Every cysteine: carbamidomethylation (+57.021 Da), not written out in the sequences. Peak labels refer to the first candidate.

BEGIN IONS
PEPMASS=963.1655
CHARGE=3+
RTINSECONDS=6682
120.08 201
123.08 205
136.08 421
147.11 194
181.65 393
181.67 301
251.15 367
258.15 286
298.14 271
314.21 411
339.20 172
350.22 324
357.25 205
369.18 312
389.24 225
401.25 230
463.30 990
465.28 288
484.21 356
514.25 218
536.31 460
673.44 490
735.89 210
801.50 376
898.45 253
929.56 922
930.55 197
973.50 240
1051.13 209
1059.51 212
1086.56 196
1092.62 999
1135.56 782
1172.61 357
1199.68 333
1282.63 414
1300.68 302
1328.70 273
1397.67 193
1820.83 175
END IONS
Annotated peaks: y1 +K = 147.11, y3 +IE = 389.24, y4 +F = 536.31, y10 = 1135.56, y11 +F = 1282.63, y12 +D = 1397.67, y16^2 = 898.45, b2 +HL = 251.15, b3 +V = 350.22, b4 +L = 463.30, b6 +PL = 673.44, b7 +Q = 801.50, b7^2 = 401.25, b8 +Q = 929.56, b8^2 = 465.28, b9 +Y = 1092.62, y2-H2O = 258.15, PLQ internal = 339.20, PSLTD internal = 514.25, F immonium = 120.08, Y immonium = 136.08
ID: HLVLPLQQYPSLTDFGDANEIFIEK (99%)
Calculated monoisotopic mass: 2886.4804 Da; Protein match: Methyl-branched alkylpyrone synthesis polyketide synthase-like Pks11 (pks11, P9WPF3); Neutral mass: 2886.475 Da

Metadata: Origin (species): Mycobacterium tuberculosis H37Rv. The peptides come from proteins digested with trypsin. Analysis was carried out on Orbitrap Eclipse.